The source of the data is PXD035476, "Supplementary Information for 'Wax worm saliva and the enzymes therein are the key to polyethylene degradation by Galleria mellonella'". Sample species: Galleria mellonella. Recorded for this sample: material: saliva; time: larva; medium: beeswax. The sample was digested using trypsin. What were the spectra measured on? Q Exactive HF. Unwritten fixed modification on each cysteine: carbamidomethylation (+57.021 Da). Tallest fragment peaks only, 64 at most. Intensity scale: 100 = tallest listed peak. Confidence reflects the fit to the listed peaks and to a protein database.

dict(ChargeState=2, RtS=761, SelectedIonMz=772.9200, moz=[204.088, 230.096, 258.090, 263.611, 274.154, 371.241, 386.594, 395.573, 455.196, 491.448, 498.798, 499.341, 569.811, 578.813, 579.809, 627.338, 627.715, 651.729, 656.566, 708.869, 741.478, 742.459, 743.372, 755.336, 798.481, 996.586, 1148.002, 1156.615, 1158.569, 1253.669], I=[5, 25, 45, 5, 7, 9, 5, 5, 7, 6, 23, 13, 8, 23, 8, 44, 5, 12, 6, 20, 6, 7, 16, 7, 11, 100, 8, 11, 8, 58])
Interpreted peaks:
| m/z | ion |
|---|---|
| 371.241 | y3 +PVR |
| 499.341 | y4 +K |
| 798.481 | y7 +GIE |
| 996.586 | y9 +PT |
| 498.798 | y9^2 |
| 1156.615 | y10 +C |
| 578.813 | y10^2 |
| 1253.669 | y11 +P |
| 627.338 | y11^2 |
| 708.869 | y12^2 +Y |
| 569.811 | y10-18^2 |
| 274.154 | b2-18 |
| 230.096 | PC-28 internal |
| 258.090 | PC internal |
Proposed peptides:
1. KYPCPTGIEKPVR (0.99)
Elemental formula: C69H113N19O19S | Calculated monoisotopic mass: 1543.8181 Da | Precursor error: +4.8 ppm | Matched intensity: 77% | Bond coverage: 7 of 12 | Protein: Apolipophorin isoform X1 (LOC113521068, A0A6J1X726) | Precursor neutral mass: 1543.825 Da | Residues the ladder does not order: P5-T6, G7-E9, P11-R13